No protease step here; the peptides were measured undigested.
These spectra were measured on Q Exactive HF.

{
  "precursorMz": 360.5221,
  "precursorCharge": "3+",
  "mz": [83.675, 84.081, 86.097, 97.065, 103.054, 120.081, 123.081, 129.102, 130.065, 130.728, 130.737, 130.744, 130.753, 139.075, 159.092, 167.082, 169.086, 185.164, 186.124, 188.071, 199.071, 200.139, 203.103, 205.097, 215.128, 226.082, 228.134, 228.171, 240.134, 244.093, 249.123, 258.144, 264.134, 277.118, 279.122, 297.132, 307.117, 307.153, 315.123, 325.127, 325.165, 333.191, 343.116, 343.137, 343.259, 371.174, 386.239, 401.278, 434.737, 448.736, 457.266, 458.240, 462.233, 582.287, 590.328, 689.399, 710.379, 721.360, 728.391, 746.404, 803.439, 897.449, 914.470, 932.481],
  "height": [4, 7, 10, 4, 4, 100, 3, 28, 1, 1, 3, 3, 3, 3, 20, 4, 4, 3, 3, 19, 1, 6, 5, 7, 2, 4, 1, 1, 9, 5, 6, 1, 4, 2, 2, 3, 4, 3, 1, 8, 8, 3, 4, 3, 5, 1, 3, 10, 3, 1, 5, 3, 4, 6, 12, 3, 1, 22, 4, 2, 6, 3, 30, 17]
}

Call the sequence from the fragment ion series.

Given a precursor m/z of 360.5221 and a charge of 3+, the neutral mass equals 1078.544 Da.

y ladder, read from the C-terminal end, beginning with water plus a proton (19.018):
y1 205.097: +186.079 = W
y2 333.191: +128.094 = K
y3 462.233: +129.042 = E
y4 590.328: +128.095 = K
y5 689.399: +99.071 = V
y6 803.439: +114.040 = N
y7 932.481: +129.042 = E
MH+ exceeds the last y ion by 147.07, corresponding to F

For the matched peptide, FENVKEKW, the calculated mass is 1078.545 Da.

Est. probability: 99%
Fragment matches:
84.081	imm K-NH3
120.081	imm F
159.092	imm W
205.097	y1
226.082	internal-EN-H2O
228.171	internal-VK
240.134	internal-KE-H2O
244.093	internal-EN
249.123	a2
258.144	internal-KE
277.118	b2
333.191	y2
386.239	internal-KEK
462.233	y3
590.328	y4
689.399	y5
803.439	y6
914.470	y7-H2O
932.481	y7